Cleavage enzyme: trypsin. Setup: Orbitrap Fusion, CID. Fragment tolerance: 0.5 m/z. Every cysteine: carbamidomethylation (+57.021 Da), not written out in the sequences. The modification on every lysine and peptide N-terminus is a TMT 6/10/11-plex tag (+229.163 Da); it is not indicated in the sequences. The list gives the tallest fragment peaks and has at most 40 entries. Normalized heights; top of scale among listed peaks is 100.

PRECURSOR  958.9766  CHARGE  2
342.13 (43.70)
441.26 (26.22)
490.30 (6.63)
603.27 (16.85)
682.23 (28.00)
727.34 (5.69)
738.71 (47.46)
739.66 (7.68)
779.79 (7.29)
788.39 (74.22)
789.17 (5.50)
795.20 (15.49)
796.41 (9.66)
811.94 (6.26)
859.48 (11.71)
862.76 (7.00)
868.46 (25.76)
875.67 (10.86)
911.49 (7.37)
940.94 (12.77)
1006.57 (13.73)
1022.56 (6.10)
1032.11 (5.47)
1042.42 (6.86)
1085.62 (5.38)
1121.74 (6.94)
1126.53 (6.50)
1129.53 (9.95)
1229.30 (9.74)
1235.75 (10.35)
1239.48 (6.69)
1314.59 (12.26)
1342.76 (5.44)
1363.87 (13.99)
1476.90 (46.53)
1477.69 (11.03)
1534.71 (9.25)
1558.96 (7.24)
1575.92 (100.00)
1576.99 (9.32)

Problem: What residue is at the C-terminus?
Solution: Residue: tyrosine (Y).

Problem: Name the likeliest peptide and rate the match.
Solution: FLLGQSMDNQIVCY, probability 99%

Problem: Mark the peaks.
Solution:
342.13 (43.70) y2
441.26 (26.22) y3
490.30 (6.63) b2
603.27 (16.85) b3
682.23 (28.00) y5
727.34 (5.69) unassigned
738.71 (47.46) unassigned
739.66 (7.68) unassigned
779.79 (7.29) unassigned
788.39 (74.22) b5
789.17 (5.50) unassigned
795.20 (15.49) unassigned
796.41 (9.66) y6
811.94 (6.26) unassigned
859.48 (11.71) unassigned
862.76 (7.00) unassigned
868.46 (25.76) unassigned
875.67 (10.86) b6
911.49 (7.37) y7
940.94 (12.77) unassigned
1006.57 (13.73) b7
1022.56 (6.10) unassigned
1032.11 (5.47) unassigned
1042.42 (6.86) y8
1085.62 (5.38) unassigned
1121.74 (6.94) b8
1126.53 (6.50) unassigned
1129.53 (9.95) y9
1229.30 (9.74) unassigned
1235.75 (10.35) b9
1239.48 (6.69) y10-18
1314.59 (12.26) y11
1342.76 (5.44) unassigned
1363.87 (13.99) b10
1476.90 (46.53) b11
1477.69 (11.03) unassigned
1534.71 (9.25) unassigned
1558.96 (7.24) b12-17
1575.92 (100.00) b12
1576.99 (9.32) b12 M+1

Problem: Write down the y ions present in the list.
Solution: y2, y3, y5, y6, y7, y8, y9 and y11.

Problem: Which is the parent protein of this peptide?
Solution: Pre-mRNA-processing factor 17 (PAPYR_11508, A0ABQ8U971), residues 562 to 575.